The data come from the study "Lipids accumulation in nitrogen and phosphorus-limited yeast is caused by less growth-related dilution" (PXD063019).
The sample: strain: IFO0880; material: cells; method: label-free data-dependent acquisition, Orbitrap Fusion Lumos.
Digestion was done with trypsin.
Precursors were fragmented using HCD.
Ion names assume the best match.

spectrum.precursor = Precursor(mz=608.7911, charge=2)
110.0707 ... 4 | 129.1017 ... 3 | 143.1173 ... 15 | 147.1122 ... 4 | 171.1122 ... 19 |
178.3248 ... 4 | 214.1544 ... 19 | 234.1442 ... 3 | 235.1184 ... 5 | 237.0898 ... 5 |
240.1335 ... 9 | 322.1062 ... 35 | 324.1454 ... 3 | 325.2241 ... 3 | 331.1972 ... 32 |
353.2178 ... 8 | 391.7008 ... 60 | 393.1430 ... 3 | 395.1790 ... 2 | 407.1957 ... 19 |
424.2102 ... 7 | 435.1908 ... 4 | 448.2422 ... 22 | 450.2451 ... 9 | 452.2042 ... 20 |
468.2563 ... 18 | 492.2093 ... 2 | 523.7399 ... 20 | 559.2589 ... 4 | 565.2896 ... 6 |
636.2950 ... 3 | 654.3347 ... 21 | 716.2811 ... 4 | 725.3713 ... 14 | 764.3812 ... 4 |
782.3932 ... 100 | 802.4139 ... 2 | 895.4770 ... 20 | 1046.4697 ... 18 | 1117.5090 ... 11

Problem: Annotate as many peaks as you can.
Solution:
m/z 147.1122: y1 +K
m/z 234.1442: y2 +S
m/z 331.1972: y3 +P
m/z 468.2563: y4 +H
m/z 654.3347: y5 +W
m/z 725.3713: y6 +A
m/z 782.3932: y7 +G
m/z 391.7008: y7^2
m/z 895.4770: y8 +I
m/z 448.2422: y8^2
m/z 1046.4697: y9 +C(+47.98)
m/z 523.7399: y9^2
m/z 1117.5090: y10 +A
m/z 559.2589: y10^2
m/z 171.1122: b2 +VA
m/z 322.1062: b3 +C(+47.98)
m/z 435.1908: b4 +I
m/z 492.2093: b5 +G
m/z 129.1017: y1-H2O
m/z 450.2451: y4-H2O
m/z 764.3812: y7-H2O
m/z 143.1173: a2
m/z 407.1957: a4
m/z 235.1184: internal-HP
m/z 324.1454: internal-WH
m/z 393.1430: internal-AC(+47.98)IG
m/z 395.1790: internal-AWH
m/z 452.2042: internal-GAWH
m/z 110.0707: H immonium

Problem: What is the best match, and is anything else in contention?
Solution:
1. VAC(+47.98)IGAWHPSK (high, 90%)

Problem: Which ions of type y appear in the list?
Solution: y1, y2, y3, y4, y5, y6, y7, y8, y9 and y10.

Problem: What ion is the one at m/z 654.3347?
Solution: You are looking at y5 at m/z 654.3347, which corresponds to the last 5 residues (WHPSK), charge 1+.